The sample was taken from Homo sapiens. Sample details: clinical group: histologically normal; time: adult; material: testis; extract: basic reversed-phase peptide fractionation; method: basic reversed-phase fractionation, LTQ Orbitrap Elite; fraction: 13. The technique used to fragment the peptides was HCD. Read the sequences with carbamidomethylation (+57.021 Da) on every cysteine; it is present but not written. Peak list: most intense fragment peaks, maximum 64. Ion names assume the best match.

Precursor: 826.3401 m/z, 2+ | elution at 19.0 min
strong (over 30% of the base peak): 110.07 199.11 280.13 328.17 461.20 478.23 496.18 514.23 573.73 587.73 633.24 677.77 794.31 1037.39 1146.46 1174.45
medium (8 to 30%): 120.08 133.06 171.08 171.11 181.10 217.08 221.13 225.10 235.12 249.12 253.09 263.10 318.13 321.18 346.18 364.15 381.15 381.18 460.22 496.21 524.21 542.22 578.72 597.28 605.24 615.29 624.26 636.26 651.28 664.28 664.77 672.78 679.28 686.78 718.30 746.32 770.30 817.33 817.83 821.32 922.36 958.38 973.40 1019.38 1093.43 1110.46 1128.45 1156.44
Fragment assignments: 478.23 y4; 1174.45 b10; 1037.39 b9; 280.13 y2; 110.07 imm. H; 587.73 b10++; 1146.46 a10; 461.20 y4-NH3; 514.23 a5; 677.77 b12-H2O++; 199.11 internal PT; 496.18 internal HDQD; 328.17 internal PTF-H2O; 794.31 b7; 1110.46 y9; 524.21 b5-H2O; 542.22 b5; 679.28 b6; 181.10 internal PT-H2O; 235.12 internal HP; 171.11 internal PT-CO; 651.28 a6; 217.08 b2; 120.08 imm. F; 1156.44 b10-H2O; 817.83 precursor-NH3++; 249.12 internal TF; 597.28 y5-H2O; 346.18 internal PTF; 686.78 b12++; 381.18 y3; 973.40 y8; 133.06 y1; 460.22 y4-H2O; 263.10 y2-NH3; 922.36 b8; 1019.38 b9-H2O; 221.13 internal TF-CO; 1093.43 y9-NH3; 624.26 y10++; 381.15 internal HDQ; 615.29 y5; 718.30 y12++; 318.13 b3; 817.33 precursor-H2O++; 225.10 internal SH; 578.72 b10-H2O++; 253.09 internal HD; 636.26 b11++; 364.15 y3-NH3
Call: TDTSHHDQDHPTFN (0.99)
Error: -0.1 ppm; From protein: Alpha-1-antitrypsin (SERPINA1, P01009); Position in protein: 35-48; Neutral mass: 1650.666 Da